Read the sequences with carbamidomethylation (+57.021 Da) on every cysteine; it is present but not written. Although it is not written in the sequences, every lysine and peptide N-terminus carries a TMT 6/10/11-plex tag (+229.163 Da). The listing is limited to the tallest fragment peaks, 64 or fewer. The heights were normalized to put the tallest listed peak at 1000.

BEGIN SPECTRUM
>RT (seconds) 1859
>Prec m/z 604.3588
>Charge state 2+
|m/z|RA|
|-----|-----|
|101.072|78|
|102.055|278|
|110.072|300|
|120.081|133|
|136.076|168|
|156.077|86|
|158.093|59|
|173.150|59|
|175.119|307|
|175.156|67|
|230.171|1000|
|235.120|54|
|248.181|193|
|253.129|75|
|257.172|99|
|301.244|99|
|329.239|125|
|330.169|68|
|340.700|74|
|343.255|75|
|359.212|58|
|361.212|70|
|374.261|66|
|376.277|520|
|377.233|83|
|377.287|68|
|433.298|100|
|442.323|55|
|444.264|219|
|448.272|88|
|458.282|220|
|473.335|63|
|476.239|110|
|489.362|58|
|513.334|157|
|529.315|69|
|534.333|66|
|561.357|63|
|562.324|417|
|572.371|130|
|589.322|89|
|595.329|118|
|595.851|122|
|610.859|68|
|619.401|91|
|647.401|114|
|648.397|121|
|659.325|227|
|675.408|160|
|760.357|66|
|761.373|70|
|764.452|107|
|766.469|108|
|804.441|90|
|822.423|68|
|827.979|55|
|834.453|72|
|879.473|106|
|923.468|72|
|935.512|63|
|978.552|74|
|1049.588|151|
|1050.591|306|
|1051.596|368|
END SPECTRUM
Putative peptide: MDLSGVK (0.90)
PTMs: only the fixed ones
Theoretical neutral mass: 1206.7048 Da
Matched intensity: 22%
Cleavages seen: 4 of 6
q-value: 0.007
From protein: RNA-binding protein with serine-rich domain 1 (Rnps1, Q6AYK1)
Residues: 1-7
Species: Rattus norvegicus
Precursor neutral mass: 1206.703 Da
Residues whose order the peaks leave open: S4-V6
Identified fragments: whole tag (230.171) | y1 (376.277) | parent-NH3^2 (595.851) | b2 (476.239) | y4 (619.401) | b3 (589.322) | b1 (361.212)

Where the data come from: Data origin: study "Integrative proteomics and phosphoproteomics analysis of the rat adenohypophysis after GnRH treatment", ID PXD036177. Derived from Rattus norvegicus. Sample conditions: material: adenohypophysis; multiplexed conditions: negative control and GnRH (gonadorelin) treated. The peptides come from proteins digested with trypsin. Note that the data were acquired on Q Exactive HF with HCD fragmentation.